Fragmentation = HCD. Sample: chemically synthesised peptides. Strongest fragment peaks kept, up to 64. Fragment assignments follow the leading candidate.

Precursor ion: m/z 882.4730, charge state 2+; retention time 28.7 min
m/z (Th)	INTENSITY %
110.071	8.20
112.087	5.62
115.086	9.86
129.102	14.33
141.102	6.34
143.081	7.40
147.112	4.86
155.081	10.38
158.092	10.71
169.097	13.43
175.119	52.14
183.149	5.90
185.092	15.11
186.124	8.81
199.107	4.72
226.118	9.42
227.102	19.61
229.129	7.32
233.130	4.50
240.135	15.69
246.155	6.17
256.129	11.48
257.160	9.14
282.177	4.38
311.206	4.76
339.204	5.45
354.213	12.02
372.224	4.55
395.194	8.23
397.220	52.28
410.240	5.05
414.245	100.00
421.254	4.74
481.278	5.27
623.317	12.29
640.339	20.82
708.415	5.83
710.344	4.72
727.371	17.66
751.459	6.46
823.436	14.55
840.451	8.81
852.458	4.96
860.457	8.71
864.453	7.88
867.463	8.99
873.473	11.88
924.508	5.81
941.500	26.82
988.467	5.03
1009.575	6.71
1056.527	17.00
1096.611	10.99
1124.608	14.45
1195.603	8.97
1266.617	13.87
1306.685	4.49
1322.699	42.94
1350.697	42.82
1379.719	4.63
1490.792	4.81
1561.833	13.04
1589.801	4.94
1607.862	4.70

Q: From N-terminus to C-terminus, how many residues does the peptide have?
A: The peptide is 18 residues long.

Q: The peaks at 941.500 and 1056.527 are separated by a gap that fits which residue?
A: Gap: 115.027 | Match: aspartate (D) | Residue mass: 115.027

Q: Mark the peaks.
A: 414.245 is y4; 397.220 is y4-NH3; 175.119 is y1; 1322.699 is a14; 1350.697 is b14; 941.500 is y9; 640.339 is y6; 227.102 is PE internal; 727.371 is y7; 1056.527 is y10; 240.135 is PAA internal; 185.092 is SP internal; 823.436 is b9; 1124.608 is b12; 169.097 is PA internal; 1561.833 is a17; 623.317 is y6-NH3; 873.473 is p-H2O²⁺; 1096.611 is a12; 158.092 is y1-NH3; 155.081 is GP internal; 115.086 is a2; 226.118 is AGP internal; 1195.603 is y11-NH3; 186.124 is a3; 840.451 is y8; 395.194 is PEPA internal; 143.081 is b2; 229.129 is y2-NH3; 141.102 is PA-CO internal; 246.155 is y2; 708.415 is b8; 112.087 is imm(R-NH3); 339.204 is AGPL internal; 481.278 is b6; 1589.801 is b17; 710.344 is y7-NH3; 199.107 is PE-CO internal; 1379.719 is y13-NH3

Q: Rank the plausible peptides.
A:
1) AAAGPLARDTLSPEPAAR, very strong, 99%